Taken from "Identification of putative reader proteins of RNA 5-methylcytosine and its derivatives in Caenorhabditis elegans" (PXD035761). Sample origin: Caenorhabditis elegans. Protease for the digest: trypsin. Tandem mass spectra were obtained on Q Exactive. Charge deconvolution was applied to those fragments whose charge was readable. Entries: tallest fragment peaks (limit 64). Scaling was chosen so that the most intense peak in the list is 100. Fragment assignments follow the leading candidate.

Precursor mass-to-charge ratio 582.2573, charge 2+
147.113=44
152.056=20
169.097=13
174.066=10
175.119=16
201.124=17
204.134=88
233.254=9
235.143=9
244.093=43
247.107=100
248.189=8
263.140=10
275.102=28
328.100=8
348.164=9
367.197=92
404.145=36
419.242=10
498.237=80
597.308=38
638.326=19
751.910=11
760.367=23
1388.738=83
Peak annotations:
- 247.11: a2
- 367.20: y3
- 204.13: y2
- 498.24: y4
- 147.11: y1
- 597.31: y5
- 404.15: b3
- 275.10: b2
- 760.37: y6
- 263.14: int(YV)
- 235.14: int(YV-CO)
Ranking:
* (-17.03)-QYEYVMYGK - 99%
Modified residues: cyclisation to pyroglutamate on the N-terminus
Formula: C55H74N10O16S
Monoisotopic mass: 1162.5005 Da
Mass error: -0.4 ppm
Share of listed intensity explained: 67%
Bond coverage: 7 of 8
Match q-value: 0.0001
Species: Caenorhabditis elegans